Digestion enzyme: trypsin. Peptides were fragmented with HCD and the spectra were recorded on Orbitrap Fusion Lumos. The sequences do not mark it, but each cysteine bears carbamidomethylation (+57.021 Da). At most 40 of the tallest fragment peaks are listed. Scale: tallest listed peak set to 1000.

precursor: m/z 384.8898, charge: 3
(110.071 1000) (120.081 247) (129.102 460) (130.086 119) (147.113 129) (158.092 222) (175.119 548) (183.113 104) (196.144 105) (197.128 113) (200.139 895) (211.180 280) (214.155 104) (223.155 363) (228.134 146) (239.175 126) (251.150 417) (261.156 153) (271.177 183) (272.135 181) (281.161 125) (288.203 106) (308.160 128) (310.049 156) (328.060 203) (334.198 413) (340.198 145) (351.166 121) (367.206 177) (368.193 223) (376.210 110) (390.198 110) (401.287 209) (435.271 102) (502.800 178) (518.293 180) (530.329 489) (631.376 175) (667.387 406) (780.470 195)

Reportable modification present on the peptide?
None to report.

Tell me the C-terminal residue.
R, arginine.

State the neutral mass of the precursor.
The value is 1151.648 Da, the product of (m/z − 1.00728) and 3.

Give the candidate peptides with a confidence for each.
MQLLHEIIR
Posterior probability: 0.99
Other contenders: -

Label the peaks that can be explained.
110.071,immonium H
175.119,y1+
530.329,y4+
251.150,LH internal
334.198,y5++
667.387,y5+
223.155,LH-CO internal
158.092,y1-NH3+
401.287,y3+
780.470,y6+
271.177,y2-NH3+
502.800,y8-NH3++
288.203,y2+